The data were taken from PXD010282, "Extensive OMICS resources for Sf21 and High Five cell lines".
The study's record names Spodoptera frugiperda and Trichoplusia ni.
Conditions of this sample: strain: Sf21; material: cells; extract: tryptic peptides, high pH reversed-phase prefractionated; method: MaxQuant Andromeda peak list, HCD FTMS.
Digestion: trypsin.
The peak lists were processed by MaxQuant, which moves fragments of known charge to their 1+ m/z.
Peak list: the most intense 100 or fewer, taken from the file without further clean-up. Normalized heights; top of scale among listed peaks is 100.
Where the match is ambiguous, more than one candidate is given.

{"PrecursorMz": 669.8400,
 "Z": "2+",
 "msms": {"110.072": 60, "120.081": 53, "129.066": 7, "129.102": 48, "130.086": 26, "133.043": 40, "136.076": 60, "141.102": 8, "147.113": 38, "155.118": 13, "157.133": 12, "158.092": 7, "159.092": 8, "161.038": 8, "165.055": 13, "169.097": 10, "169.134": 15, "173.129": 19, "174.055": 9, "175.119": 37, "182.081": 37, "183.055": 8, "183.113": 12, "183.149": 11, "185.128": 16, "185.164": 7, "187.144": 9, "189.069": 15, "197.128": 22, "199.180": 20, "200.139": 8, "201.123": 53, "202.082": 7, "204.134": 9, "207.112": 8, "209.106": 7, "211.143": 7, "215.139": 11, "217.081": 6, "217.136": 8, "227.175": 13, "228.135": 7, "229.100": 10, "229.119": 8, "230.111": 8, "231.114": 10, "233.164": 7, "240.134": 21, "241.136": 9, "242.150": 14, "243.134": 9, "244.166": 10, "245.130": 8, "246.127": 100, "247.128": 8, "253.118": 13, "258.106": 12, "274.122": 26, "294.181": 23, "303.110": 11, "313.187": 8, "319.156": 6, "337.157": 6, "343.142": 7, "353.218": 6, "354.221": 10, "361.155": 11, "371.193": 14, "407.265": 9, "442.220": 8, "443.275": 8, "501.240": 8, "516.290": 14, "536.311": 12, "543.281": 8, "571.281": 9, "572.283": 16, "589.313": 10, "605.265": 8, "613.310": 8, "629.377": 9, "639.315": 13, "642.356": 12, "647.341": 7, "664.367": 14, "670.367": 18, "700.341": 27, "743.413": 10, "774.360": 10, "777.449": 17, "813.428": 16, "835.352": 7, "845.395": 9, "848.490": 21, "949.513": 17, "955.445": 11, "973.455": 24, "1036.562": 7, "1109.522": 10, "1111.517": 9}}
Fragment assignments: 120.081 (imm. F), 129.102 (y1-18), 130.086 (y1-17), 147.113 (y1), 189.069 (b2), 294.181 (y2), 303.110 (b3), 407.265 (y3), 536.311 (y4), 647.341 (y5-17), 664.367 (y5), 777.449 (y6), 848.490 (y7), 1036.562 (y9)
Rank 1: MGNSTAIQEIFK (secure)
Modifications: none; Chemical formula: C58H95N15O19S; Calculated mass: 1337.6649 Da; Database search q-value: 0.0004